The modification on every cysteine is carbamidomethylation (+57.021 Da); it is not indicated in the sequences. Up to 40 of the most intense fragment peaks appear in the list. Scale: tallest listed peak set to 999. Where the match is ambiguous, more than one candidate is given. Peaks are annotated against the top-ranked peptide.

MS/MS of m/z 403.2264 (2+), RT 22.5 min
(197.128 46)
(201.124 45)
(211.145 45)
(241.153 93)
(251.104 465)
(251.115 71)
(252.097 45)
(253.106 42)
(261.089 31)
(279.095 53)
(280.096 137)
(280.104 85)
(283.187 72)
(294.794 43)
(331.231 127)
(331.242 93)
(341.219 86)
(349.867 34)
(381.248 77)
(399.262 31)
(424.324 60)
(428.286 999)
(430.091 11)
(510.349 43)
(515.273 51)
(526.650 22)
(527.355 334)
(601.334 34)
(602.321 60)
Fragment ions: 197.128 [int VP] | 201.124 [y2-NH3] | 211.145 [int PL] | 251.104 [a2] | 261.089 [b2-H2O] | 279.095 [b2] | 331.231 [y3] | 381.248 [int VPLA] | 428.286 [y4] | 527.355 [y5]
Sequences that fit:
1. DYVPLAK, 95%
Molecular formula: C38H60N8O11
Calculated mass: 804.4382 Da
Error: +0.1 ppm

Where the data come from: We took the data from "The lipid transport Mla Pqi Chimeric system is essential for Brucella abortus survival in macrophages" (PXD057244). The sample was prepared from Brucella abortus. Experimental condition: material: cell lysate; extract: Strep-tag affinity pull-down of MpcA (MagStrep XT beads). The digestion used trypsin. The instrument was timsTOF Pro.